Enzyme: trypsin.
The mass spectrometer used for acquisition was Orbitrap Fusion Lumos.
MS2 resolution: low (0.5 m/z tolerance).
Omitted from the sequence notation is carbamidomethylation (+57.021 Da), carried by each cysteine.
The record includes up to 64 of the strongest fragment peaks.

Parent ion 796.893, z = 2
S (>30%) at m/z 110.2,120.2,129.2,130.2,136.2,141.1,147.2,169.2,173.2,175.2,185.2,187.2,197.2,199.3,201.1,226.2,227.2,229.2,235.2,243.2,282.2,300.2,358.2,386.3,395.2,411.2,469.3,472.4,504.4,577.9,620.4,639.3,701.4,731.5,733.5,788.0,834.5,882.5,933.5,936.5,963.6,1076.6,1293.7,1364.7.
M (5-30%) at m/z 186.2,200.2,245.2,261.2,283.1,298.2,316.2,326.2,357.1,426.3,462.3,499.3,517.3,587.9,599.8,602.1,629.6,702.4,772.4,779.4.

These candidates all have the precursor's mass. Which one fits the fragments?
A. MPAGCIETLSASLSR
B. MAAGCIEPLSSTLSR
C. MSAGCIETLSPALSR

MPAGCIETLSASLSR, listed as A. Tally of matched b and y ions: 14 for A, 3 for B and 4 for C.

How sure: 99%
Peak assignments:
mz,ion
175.2,y1
201.1,a2
229.2,b2
245.2,y2-NH3
282.2,b3-H2O
300.2,b3
357.1,b4
462.3,y4
499.3,b5-H2O
517.3,b5
620.4,y6
731.5,y14++
733.5,y7
788.0,precursor-H2O++
834.5,y8
963.6,y9
1076.6,y10
1293.7,y12
1364.7,y13